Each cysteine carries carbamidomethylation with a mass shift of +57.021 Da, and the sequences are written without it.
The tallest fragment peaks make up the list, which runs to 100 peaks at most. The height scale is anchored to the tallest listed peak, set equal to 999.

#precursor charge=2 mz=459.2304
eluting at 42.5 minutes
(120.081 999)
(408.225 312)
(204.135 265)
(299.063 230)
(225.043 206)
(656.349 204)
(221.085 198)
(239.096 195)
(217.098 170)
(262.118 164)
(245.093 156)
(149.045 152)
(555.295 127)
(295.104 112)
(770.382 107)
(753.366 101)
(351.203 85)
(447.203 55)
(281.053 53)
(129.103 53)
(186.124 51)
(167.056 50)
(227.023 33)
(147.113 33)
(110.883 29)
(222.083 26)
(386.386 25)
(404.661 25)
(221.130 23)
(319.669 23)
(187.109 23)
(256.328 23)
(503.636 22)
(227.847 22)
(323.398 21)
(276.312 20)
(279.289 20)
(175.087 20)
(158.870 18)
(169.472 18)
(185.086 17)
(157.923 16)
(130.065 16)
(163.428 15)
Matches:
1. FNTFGFGK, probability 0.99
Modifications: none; Precursor error: +2.1 ppm; Bond coverage: 7 of 7; From protein: OX-2 membrane glycoprotein (CD200, P41217); Protein's organism: Homo sapiens; Observed mass: 916.446 Da; Order not fixed by the main ion series: none
Peak identities: 120.081 imm(F); 408.225 y4; 204.135 y2; 656.349 y6; 262.118 b2; 245.093 b2-NH3; 555.295 y5; 770.382 y7; 753.366 y7-NH3; 351.203 y3; 129.103 y1-H2O; 186.124 y2-H2O; 147.113 y1; 319.669 y6-H2O++; 187.109 y2-NH3

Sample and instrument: Species: Homo sapiens. The spectra were recorded with HCD fragmentation.